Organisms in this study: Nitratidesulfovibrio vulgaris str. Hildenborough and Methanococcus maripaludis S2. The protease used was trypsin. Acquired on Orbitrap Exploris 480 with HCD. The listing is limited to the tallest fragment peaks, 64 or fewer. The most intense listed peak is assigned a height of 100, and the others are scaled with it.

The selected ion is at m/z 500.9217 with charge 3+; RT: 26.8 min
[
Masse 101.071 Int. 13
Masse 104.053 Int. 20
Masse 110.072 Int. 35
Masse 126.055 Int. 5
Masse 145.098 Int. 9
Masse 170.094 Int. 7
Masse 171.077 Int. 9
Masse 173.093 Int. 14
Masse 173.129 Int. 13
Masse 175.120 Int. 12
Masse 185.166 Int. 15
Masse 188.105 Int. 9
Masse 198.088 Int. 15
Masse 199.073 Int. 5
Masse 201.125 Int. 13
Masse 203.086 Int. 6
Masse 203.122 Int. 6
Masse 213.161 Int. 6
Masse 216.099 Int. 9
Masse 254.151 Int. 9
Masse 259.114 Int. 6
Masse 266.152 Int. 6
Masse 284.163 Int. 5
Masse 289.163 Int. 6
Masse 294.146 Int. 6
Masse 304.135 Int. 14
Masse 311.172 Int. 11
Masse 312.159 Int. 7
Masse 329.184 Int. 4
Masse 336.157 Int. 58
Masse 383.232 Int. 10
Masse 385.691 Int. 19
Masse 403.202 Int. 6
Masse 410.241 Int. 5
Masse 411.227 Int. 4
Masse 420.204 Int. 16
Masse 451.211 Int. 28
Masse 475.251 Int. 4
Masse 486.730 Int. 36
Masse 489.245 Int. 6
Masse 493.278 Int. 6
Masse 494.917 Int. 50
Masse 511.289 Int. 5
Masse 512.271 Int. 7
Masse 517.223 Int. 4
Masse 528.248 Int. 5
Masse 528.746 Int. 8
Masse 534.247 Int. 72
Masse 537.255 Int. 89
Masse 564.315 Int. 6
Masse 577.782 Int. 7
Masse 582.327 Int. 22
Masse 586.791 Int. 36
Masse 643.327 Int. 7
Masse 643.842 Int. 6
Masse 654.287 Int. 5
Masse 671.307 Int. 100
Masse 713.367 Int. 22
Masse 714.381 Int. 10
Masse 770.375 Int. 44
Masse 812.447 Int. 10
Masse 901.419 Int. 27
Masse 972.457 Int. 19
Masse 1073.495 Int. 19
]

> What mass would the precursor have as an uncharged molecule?
1499.743 Da, which is the difference m/z − 1.00728 multiplied by 3.

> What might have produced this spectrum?
QSLVTAMVHNMNR, probability 99%

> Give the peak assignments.
101.071  a1
104.053  imm. M
110.072  imm. H
145.098  int(TA-CO)
173.093  int(TA)
173.129  int(SL-CO)
175.120  y1
185.166  int(LV-CO)
188.105  a2
198.088  b2-H2O
199.073  b2-NH3
201.125  int(SL)
203.086  int(AM)
213.161  int(LV)
216.099  b2
259.114  y4-NH3++
289.163  y2
304.135  int(TAM)
311.172  b3-H2O
312.159  b3-NH3
329.184  b3
336.157  y5++
385.691  y6++
403.202  int(VTAM)
410.241  b4-H2O
411.227  b4-NH3
420.204  y3
451.211  y7++
475.251  b9-H2O++
486.730  y8++
494.917  precursor-H2O+++
511.289  b5-H2O
512.271  b5-NH3
517.223  y4-NH3
528.248  y9-H2O++
528.746  y9-NH3++
534.247  y4
537.255  y9++
577.782  y10-H2O++
582.327  b6-H2O
586.791  y10++
643.327  y11++
654.287  y5-NH3
671.307  y5
713.367  b7-H2O
770.375  y6
901.419  y7
972.457  y8
1073.495  y9

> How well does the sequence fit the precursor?
Taking 500.9185 as the calculated m/z, the error equals +6.4 ppm.

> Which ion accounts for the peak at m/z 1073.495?
The peak at m/z 1073.495 belongs to y9, i.e. the last 9 residues (TAMVHNMNR), charge 1+.